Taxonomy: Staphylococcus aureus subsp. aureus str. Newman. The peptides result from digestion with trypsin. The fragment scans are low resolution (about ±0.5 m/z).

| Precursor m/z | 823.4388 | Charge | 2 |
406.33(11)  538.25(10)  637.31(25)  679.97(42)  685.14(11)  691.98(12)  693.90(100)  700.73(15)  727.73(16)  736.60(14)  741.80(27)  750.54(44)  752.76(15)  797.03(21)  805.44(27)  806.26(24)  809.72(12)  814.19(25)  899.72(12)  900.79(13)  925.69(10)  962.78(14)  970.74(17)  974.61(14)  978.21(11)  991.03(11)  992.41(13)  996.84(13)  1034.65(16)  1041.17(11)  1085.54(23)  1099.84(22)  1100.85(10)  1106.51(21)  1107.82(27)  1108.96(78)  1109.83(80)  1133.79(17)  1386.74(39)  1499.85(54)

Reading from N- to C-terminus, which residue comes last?
Q, that is, glutamine.

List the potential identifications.
TQAVIYAFQHNLIQ
Probability correct: 99%

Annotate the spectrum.
ion	m/z
b12(2+)	693.90
b13(2+)	750.54
y6	752.76
y7	899.72
y8	970.74
y9	1133.79
b12	1386.74
b13	1499.85

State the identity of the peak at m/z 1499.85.
The identity of the m/z 1499.85 peak is b13: the first 13 residues (TQAVIYAFQHNLI), charge 1+.

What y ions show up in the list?
y6, y7, y8 and y9.

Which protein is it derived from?
Response regulator protein VraR (vraR, Q7A2Q1), residues 196 to 209.